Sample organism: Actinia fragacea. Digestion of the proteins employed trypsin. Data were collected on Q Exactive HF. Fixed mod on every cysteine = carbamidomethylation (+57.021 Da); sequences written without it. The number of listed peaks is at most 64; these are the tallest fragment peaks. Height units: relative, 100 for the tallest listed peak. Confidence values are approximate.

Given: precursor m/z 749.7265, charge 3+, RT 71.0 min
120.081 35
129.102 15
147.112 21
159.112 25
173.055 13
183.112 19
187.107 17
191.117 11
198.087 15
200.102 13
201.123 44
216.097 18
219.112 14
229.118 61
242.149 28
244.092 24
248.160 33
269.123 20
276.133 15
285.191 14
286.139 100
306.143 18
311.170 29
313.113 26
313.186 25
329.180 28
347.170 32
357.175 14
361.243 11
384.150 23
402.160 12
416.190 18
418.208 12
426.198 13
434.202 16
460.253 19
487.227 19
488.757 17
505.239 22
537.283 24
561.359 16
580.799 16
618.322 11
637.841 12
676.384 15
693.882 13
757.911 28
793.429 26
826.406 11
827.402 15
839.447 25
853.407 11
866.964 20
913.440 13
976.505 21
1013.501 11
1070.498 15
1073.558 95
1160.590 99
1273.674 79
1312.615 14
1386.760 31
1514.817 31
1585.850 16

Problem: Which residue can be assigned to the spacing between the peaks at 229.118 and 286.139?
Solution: Observed 57.021, residue mass 57.021, matched to glycine (G).

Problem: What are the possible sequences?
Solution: LDGASAFAGAIISPHYDSLLTK (99%)

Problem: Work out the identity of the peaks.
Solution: immonium F 120.081, y1-H2O 129.102, y1 147.112, internal DG 173.055, internal AF-CO 191.117, internal GAS-H2O 198.087, internal AGA 200.102, a2 201.123, internal GAS 216.097, internal AF 219.112, b2 229.118, internal GAI 242.149, internal DGA 244.092, y2 248.160, internal FAG 276.133, b3 286.139, internal SAF 306.143, internal AGAI 313.186, a4 329.180, internal AFAG 347.170, b4 357.175, y3 361.243, b5-H2O 426.198, y8²⁺ 488.757, y9²⁺ 537.283, y5 561.359, y10²⁺ 580.799, y6 676.384, y12²⁺ 693.882, y14²⁺ 757.911, y15²⁺ 793.429, y7 839.447, y16²⁺ 866.964, y8 976.505, y9 1073.558, y10 1160.590, y11 1273.674, y12 1386.760, y14 1514.817, y15 1585.850

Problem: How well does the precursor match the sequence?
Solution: The theoretical value, m/z 749.7267, yields a relative error of -0.3 ppm.

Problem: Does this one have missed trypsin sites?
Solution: Missed sites: 0.

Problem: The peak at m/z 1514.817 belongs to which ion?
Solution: The ion y14 accounts for m/z 1514.817: the last 14 residues (GAIISPHYDSLLTK), charge 1+.